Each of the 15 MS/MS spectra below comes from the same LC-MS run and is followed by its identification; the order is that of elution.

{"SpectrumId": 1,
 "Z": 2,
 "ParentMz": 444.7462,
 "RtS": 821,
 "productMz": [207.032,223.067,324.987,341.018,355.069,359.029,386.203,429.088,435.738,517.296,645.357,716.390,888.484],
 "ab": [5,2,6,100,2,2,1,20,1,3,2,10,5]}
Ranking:
#1 ATAQLQEK (90%)
Explained intensity: 14%
Ions assigned:
* 386.203 = y3-H2O
* 435.738 = p-H2O++
* 517.296 = y4
* 645.357 = y5
* 716.390 = y6
* 888.484 = p

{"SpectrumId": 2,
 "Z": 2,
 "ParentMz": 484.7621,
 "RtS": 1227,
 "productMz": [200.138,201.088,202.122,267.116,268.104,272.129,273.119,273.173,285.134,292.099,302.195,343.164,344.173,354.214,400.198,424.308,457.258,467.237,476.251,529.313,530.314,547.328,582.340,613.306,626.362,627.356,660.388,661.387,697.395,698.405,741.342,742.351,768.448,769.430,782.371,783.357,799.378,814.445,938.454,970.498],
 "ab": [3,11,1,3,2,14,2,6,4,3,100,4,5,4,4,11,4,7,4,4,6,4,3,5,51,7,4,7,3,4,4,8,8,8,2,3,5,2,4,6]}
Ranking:
#1 AEAAPGTPVR (90%)
Explained intensity: 30%
Ions assigned:
* 201.088 = b2
* 272.129 = b3
* 343.164 = b4
* 354.214 = y3-NH3
* 476.251 = p-NH3++
* 529.313 = y5
* 626.362 = y6
* 697.395 = y7
* 768.448 = y8

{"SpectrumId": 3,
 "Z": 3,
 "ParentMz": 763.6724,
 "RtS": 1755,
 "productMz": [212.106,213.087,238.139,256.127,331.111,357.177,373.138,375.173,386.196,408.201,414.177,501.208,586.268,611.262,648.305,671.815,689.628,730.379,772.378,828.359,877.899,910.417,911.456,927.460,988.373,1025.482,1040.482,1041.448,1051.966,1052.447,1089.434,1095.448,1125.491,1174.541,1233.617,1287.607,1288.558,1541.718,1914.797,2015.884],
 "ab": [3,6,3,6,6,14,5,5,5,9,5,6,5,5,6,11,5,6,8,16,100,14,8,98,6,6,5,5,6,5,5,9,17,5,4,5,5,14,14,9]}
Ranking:
#1 VSSTC(cam)PDAESNVDPC(cam)GARPNR (90%)
Explained intensity: 61%
Ions assigned:
* 213.087 = int(PD)
* 256.127 = b3-H2O
* 357.177 = b4-H2O
* 671.815 = y12++
* 877.899 = y16++
* 910.417 = y8-NH3
* 927.460 = y8
* 1051.966 = y19++
* 1095.448 = y20++
* 1914.797 = y17
* 2015.884 = y18

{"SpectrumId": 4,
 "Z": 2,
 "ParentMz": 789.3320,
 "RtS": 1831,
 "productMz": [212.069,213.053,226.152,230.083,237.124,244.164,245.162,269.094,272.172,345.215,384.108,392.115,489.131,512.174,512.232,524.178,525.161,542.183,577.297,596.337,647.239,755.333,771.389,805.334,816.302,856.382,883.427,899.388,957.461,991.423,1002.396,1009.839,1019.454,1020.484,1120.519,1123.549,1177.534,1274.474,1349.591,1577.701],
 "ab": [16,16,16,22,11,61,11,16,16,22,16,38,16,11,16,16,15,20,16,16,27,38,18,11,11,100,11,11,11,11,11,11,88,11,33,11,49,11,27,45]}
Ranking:
#1 DNGNGTYTC(cam)SYTPK (99%)
Explained intensity: 51%
Organism: Oncorhynchus mykiss
Ions assigned:
* 212.069 = b2-H2O
* 213.053 = b2-NH3
* 244.164 = y2
* 345.215 = y3
* 384.108 = b4-NH3
* 542.183 = b6-NH3
* 577.297 = y5-H2O
* 755.333 = y6
* 856.382 = y7
* 1019.454 = y8
* 1120.519 = y9
* 1177.534 = y10

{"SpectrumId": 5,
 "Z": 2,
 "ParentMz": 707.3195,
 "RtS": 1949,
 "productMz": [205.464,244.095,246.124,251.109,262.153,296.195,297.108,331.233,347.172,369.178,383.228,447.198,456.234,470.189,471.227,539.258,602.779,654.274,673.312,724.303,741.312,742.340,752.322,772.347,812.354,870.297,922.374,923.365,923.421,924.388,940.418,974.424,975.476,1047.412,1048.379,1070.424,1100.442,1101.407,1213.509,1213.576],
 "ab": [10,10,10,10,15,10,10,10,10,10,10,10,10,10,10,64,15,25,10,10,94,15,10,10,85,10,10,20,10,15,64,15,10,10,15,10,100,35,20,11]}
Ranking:
#1 VTIC(cam)QASDYNSR (90%)
Explained intensity: 59%
Ions assigned:
* 262.153 = y2
* 296.195 = b3-H2O
* 456.234 = b4-H2O
* 539.258 = y4
* 654.274 = y5
* 724.303 = y6-NH3
* 741.312 = y6
* 812.354 = y7
* 940.418 = y8
* 1100.442 = y9
* 1213.509 = y10

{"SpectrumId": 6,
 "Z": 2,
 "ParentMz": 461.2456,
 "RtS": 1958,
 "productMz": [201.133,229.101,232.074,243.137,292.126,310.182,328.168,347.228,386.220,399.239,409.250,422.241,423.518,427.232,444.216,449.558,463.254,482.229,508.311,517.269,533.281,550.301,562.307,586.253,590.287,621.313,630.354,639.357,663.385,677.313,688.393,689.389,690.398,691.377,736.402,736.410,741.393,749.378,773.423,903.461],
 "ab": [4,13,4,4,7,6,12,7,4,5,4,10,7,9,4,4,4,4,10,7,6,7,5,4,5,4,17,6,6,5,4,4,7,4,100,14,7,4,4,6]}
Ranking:
#1 GQPMVVYK (90%)
Explained intensity: 12%
Ions assigned:
* 310.182 = y2
* 409.250 = y3
* 508.311 = y4
* 639.357 = y5
* 736.410 = y6

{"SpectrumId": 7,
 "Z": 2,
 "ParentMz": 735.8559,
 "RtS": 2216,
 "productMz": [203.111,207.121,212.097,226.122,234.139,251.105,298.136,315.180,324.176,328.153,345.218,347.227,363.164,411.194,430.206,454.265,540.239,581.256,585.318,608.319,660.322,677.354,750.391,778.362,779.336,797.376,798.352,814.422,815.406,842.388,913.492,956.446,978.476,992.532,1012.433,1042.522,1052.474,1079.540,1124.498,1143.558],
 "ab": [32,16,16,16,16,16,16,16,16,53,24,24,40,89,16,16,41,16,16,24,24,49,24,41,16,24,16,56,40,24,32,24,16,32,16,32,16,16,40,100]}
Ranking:
#1 (ac)-ADVTEVHSNELSK (90%)
Explained intensity: 49%
Organism: Oncorhynchus mykiss
Ions assigned:
* 328.153 = b3
* 347.227 = y3
* 411.194 = b4-H2O
* 540.239 = b5-H2O
* 660.322 = y6-NH3
* 677.354 = y6
* 797.376 = y7-NH3
* 814.422 = y7
* 913.492 = y8
* 1042.522 = y9
* 1124.498 = b10
* 1143.558 = y10

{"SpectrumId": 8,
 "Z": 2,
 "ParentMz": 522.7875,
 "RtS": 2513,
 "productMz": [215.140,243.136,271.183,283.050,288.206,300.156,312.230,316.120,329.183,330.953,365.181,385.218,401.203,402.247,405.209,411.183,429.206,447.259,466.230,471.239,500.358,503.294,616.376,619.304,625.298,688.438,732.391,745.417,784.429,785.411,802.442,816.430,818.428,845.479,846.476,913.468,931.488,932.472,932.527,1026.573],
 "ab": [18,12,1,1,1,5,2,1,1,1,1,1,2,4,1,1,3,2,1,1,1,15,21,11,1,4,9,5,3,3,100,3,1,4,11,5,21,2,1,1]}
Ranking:
#1 LEGELTNLR (99%)
Explained intensity: 78%
Ions assigned:
* 215.140 = a2
* 243.136 = b2
* 288.206 = y2
* 300.156 = b3
* 329.183 = int(LTN)
* 385.218 = y3-NH3
* 401.203 = a4
* 402.247 = y3
* 411.183 = b4-H2O
* 429.206 = b4
* 503.294 = y4
* 616.376 = y5
* 745.417 = y6
* 784.429 = y7-H2O
* 785.411 = y7-NH3
* 802.442 = y7
* 913.468 = y8-H2O
* 931.488 = y8

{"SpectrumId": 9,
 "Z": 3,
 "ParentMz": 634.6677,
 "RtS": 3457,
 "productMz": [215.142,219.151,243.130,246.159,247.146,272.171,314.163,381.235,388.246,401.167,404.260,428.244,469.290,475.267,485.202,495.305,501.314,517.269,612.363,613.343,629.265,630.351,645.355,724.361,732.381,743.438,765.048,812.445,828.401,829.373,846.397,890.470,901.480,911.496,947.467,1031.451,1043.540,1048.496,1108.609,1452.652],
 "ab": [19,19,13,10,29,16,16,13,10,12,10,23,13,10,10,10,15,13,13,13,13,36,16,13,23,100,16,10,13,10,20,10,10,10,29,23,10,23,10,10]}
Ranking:
#1 SVQLAIEITTNSQEAAAR (90%)
Explained intensity: 28%
Ions assigned:
* 246.159 = y2
* 314.163 = y6-H2O++
* 428.244 = b4
* 517.269 = y5
* 612.363 = b6
* 828.401 = y8-H2O
* 829.373 = y8-NH3
* 846.397 = y8
* 947.467 = y9
* 1031.451 = y10-NH3
* 1048.496 = y10

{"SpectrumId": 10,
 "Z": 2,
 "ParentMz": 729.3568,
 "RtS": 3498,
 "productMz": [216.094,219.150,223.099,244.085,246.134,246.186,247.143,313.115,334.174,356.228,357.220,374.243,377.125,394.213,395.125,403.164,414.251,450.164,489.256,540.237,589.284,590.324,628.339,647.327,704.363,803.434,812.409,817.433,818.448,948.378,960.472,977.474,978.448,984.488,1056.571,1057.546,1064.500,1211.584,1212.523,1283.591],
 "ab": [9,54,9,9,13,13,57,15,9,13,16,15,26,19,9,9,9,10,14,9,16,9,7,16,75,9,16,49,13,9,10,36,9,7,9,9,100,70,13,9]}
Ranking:
#1 FVFSC(cam)LGGTDQVK (99%)
Explained intensity: 66%
Organism: Oncorhynchus mykiss
Ions assigned:
* 219.150 = a2
* 247.143 = b2
* 334.174 = int(VFS)
* 356.228 = y3-H2O
* 357.220 = y3-NH3
* 374.243 = y3
* 394.213 = b3
* 590.324 = y5
* 647.327 = y6
* 704.363 = y7
* 817.433 = y8
* 977.474 = y9
* 1064.500 = y10
* 1211.584 = y11
* 1212.523 = b11

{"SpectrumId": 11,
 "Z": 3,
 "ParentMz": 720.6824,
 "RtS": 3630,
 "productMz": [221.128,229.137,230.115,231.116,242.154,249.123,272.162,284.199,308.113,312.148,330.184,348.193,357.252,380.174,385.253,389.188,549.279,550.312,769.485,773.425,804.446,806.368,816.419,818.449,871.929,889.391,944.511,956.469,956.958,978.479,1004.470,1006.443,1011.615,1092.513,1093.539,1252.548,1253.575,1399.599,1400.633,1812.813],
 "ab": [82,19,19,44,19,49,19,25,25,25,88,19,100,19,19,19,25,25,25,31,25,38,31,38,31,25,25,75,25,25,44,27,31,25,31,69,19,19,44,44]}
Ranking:
#1 FTVALQTFC(cam)NC(cam)DMSKPIK (90%)
Explained intensity: 53%
Ions assigned:
* 221.128 = a2
* 230.115 = int(QT)
* 231.116 = b2-H2O
* 249.123 = b2
* 272.162 = int(TVA)
* 284.199 = int(VAL)
* 330.184 = b3-H2O
* 348.193 = b3
* 357.252 = y3
* 818.449 = y7
* 956.469 = y16++
* 978.479 = y8
* 1092.513 = y9
* 1252.548 = y10
* 1399.599 = y11
* 1812.813 = y15

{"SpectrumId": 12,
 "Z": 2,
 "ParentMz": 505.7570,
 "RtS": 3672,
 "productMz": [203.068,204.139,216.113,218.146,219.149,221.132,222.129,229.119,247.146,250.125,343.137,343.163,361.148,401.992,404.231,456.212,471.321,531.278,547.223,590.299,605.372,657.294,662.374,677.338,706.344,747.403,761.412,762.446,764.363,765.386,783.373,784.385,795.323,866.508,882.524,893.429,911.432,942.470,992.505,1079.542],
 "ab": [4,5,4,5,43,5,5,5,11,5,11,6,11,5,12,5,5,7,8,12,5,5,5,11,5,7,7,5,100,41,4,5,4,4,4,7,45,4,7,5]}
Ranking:
#1 VFSSWWAK (99%)
Explained intensity: 62%
Organism: Oncorhynchus mykiss
Ions assigned:
* 218.146 = y2
* 219.149 = a2
* 247.146 = b2
* 343.137 = int(SSW-H2O)
* 361.148 = int(SSW)
* 404.231 = y3
* 456.212 = y7++
* 547.223 = int(SSWW)
* 590.299 = y4
* 677.338 = y5
* 764.363 = y6
* 893.429 = y7-H2O
* 911.432 = y7

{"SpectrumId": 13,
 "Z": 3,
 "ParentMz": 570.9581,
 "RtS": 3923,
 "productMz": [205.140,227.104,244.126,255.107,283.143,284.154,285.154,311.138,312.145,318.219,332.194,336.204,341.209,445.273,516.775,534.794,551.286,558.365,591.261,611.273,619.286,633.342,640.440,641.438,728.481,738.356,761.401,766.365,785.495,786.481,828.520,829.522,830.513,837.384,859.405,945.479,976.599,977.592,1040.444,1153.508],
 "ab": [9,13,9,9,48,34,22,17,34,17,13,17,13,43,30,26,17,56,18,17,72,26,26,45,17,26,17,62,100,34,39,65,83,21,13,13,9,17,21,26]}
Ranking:
#1 DREAFFC(cam)GGLILGQK (99%)
Explained intensity: 37%
Ions assigned:
* 255.107 = b2-NH3
* 332.194 = y3
* 445.273 = y4
* 558.365 = y5
* 619.286 = b5
* 728.481 = y7
* 738.356 = a6
* 766.365 = b6
* 785.495 = y8
* 1040.444 = b9
* 1153.508 = b10

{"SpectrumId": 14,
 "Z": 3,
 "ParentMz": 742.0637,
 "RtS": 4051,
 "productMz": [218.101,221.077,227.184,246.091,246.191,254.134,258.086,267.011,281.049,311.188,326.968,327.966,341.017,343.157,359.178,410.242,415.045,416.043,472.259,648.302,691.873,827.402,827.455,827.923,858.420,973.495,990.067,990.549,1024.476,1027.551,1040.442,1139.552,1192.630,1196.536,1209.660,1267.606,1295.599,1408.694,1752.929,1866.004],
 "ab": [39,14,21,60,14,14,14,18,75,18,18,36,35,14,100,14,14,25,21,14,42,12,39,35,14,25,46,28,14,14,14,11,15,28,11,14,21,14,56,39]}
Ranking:
#1 NMLLVGVDGPRVPC(cam)EEVLVK (90%)
Explained intensity: 36%
Ions assigned:
* 246.091 = b2
* 359.178 = b3
* 472.259 = b4
* 691.873 = y12++
* 973.495 = y8
* 990.067 = y18++
* 1752.929 = y16
* 1866.004 = y17

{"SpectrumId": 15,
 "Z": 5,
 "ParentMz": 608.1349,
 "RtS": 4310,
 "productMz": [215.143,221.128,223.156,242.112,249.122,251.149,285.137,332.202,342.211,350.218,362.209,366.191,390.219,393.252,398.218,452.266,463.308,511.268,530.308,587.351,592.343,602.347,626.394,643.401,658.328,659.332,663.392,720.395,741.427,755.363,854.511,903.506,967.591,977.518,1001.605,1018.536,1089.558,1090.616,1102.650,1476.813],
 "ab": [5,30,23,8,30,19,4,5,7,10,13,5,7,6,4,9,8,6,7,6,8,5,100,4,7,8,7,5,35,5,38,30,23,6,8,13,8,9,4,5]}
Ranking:
#1 HIVLEAGKEILTGDVGTTIADPYLHFVK (99%)
Explained intensity: 36%
Ions assigned:
* 223.156 = a2
* 251.149 = b2
* 332.202 = b3-H2O
* 350.218 = b3
* 393.252 = y3
* 398.218 = int(LHF)
* 452.266 = y7++
* 463.308 = b4
* 511.268 = int(PYLH)
* 530.308 = y4
* 592.343 = b5
* 602.347 = b11++
* 643.401 = y5
* 663.392 = b6
* 720.395 = b7
* 903.506 = y7
* 1018.536 = y8
* 1089.558 = y9
* 1090.616 = b10
* 1476.813 = b14

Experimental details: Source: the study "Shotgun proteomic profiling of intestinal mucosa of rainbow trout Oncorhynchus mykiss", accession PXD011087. The sample was sourced from Oncorhynchus mykiss. Recorded for this sample: material: posterior intestinal mucosa; treatment: mock exposure (sterile tryptic soya broth); time: 3 days post exposure; extract: FASP tryptic digest. Proteolytic enzyme: trypsin. Mass spectrometer used: TripleTOF 5600.